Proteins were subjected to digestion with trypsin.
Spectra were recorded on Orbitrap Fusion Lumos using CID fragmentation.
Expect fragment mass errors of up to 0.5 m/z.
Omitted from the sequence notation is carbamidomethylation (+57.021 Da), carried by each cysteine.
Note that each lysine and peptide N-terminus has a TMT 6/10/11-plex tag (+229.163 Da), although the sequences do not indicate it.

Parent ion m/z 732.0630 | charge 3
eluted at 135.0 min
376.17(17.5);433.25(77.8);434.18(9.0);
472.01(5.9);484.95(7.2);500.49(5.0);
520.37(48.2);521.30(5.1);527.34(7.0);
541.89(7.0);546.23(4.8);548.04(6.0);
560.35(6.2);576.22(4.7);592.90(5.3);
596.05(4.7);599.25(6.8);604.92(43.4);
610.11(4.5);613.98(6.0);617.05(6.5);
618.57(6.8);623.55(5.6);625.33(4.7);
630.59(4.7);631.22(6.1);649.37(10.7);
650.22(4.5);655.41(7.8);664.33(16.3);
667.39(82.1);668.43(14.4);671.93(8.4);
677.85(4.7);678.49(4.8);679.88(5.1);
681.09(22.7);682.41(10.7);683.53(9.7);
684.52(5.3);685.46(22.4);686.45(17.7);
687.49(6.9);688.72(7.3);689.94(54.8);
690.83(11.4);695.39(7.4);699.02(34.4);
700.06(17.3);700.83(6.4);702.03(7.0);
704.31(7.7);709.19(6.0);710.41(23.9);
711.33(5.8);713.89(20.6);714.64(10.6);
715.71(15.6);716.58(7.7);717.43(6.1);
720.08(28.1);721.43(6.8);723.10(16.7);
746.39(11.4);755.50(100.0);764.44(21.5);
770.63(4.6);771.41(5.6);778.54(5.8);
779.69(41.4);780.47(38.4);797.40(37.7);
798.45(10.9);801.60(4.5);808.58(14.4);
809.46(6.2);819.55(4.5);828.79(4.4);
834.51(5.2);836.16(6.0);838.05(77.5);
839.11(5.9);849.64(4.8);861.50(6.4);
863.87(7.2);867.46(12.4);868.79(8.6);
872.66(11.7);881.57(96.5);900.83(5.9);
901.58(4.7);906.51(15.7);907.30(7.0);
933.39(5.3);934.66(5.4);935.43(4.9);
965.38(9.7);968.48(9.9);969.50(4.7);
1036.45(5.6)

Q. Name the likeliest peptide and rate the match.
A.
- PAEAQAPSSSATSLFSGK [very high]

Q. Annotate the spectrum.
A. 376.17 -> y1, 433.25 -> y2, 434.18 -> y2 isotope, 520.37 -> y3, 521.30 -> y3 isotope, 527.34 -> b3, 604.92 -> b11-H2O^2, 649.37 -> y4-H2O, 650.22 -> y4-H2O isotope, 664.33 -> b12^2, 667.39 -> y4, 668.43 -> y4 isotope, 699.02 -> b13-H2O^2 or y12^2, 755.50 -> b14-H2O^2, 764.44 -> b14^2, 780.47 -> y5, 797.40 -> b6, 798.45 -> b6 isotope, 838.05 -> b15^2, 867.46 -> y6, 872.66 -> b16-H2O^2, 881.57 -> b16^2, 968.48 -> y7, 969.50 -> y7 isotope